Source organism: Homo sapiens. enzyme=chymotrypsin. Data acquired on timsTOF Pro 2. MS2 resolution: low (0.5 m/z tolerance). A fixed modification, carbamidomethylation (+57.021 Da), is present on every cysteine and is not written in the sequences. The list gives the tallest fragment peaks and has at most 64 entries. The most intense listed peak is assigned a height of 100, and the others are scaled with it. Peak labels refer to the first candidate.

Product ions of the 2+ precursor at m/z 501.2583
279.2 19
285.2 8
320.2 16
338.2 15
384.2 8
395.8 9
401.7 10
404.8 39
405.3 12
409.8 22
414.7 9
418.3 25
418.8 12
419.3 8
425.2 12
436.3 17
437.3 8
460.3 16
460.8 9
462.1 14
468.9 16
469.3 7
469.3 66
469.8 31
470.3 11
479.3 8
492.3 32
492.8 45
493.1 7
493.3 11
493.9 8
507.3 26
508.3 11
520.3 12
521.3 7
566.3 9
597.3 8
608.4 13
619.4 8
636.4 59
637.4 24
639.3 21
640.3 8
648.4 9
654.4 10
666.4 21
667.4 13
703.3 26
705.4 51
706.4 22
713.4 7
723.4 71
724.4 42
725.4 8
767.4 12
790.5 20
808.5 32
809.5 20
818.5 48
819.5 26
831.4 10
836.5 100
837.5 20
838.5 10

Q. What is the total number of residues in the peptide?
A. 9 residues long.

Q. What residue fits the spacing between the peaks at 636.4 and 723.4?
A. Observed 87.0, residue mass 87.0, matched to serine (S).

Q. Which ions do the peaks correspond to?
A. 279.2: y(2) | 418.3: b(4)-H2O | 436.3: b(4) | 479.3: a(5) | 492.3: precursor-H2O++ | 507.3: b(5) | 508.3: b(5) isotope | 566.3: y(5) | 619.4: b(6)-NH3 | 636.4: b(6) | 637.4: b(6) isotope | 703.3: y(6) | 705.4: b(7)-H2O | 723.4: b(7) | 724.4: b(7) isotope | 818.5: b(8)-H2O | 831.4: y(7) | 836.5: b(8) | 837.5: b(8) isotope

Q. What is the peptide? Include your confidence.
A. GLKHAESIM[+15.9949] (99%)

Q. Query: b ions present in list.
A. b4, b5, b6, b7 and b8.